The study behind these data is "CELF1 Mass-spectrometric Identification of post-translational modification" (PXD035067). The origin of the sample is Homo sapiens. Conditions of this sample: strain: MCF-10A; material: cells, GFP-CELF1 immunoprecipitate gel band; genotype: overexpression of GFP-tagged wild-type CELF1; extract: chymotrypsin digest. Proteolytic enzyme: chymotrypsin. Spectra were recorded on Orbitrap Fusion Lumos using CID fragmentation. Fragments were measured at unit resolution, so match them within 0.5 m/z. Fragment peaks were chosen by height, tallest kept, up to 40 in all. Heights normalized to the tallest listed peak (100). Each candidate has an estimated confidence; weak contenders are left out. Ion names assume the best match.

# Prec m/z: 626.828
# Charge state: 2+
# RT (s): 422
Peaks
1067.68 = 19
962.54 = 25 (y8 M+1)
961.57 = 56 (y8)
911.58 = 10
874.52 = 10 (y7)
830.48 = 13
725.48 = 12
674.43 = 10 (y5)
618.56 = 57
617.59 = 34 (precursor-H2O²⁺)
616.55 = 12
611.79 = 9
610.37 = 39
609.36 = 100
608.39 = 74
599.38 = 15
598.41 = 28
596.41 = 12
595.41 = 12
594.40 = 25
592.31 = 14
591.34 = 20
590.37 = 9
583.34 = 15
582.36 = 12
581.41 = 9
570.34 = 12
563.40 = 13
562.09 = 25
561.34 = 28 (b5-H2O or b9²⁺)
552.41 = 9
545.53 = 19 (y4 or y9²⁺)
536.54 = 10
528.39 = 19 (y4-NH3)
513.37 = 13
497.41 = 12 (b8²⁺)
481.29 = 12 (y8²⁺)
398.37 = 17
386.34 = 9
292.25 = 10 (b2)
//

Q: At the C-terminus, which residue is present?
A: Leucine or isoleucine, written L/I.

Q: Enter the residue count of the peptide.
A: A total of 10 residues.

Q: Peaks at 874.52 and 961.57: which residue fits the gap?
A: A residue mass of 87.03, that of serine (S), matches the observed gap of 87.05.

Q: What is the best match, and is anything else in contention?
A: {"YKSAEEREKL": "firm, 99%"}

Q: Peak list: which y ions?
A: y5, y7 and y8.

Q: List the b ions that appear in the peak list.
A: b2 and b8.

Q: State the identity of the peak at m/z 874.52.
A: The signal at m/z 874.52 corresponds to y7, namely the last 7 residues (AEEREKL), charge 1+.